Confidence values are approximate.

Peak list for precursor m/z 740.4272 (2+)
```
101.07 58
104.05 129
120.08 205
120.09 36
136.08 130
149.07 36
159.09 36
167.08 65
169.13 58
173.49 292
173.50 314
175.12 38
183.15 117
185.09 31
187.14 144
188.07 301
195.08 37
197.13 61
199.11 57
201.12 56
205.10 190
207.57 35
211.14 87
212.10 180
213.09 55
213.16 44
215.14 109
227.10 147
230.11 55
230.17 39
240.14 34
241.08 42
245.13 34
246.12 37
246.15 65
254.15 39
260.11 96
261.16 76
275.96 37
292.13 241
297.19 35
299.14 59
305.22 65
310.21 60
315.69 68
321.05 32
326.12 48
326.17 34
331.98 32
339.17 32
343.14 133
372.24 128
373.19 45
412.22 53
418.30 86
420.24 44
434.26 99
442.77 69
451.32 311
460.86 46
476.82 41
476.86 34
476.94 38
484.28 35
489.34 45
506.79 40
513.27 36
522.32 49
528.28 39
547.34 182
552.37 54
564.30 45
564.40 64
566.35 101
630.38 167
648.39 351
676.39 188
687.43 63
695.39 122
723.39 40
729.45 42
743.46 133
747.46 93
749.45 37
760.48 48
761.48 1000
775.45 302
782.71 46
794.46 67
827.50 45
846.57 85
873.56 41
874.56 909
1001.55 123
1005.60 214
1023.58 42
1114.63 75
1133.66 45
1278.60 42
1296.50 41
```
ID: [+304.2071]-EITLLMQTLN
Certainty: very high
PTMs: a TMTpro tag on the N-terminus; Calculated mass: 1478.8339 Da; Error: +4.0 ppm; Matched intensity: 34%; Backbone bonds with an ion: 8 of 9; Neutral mass: 1478.840 Da; Specificity: one end was not made by the enzyme
Matched peaks: 246.15 -> y2 | 434.26 -> b1 | 547.34 -> b2 | 648.39 -> b3 | 761.48 -> b4 | 874.56 -> b5 | 1005.60 -> b6 | 1133.66 -> b7 | 630.38 -> b3-H2O | 743.46 -> b4-H2O | 846.57 -> a5 | 373.19 -> int LMQ | 101.07 -> Imm-Q | 104.05 -> Imm-M | 305.22 -> cleaved tag

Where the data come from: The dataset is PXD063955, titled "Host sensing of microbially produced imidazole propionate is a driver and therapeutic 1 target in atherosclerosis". Sampled organism(s): Mus musculus. Cells lysed in 2% SDS/TCEP buffer with protease and phosphatase inhibitors, boiled, clarified; protein digested and analysed by LC-MS/MS on an Orbitrap Fusion, likely isobaric-labelled multiplexes with peptide fractions. The sample was digested using trypsin. Instrument: Orbitrap Fusion, HCD.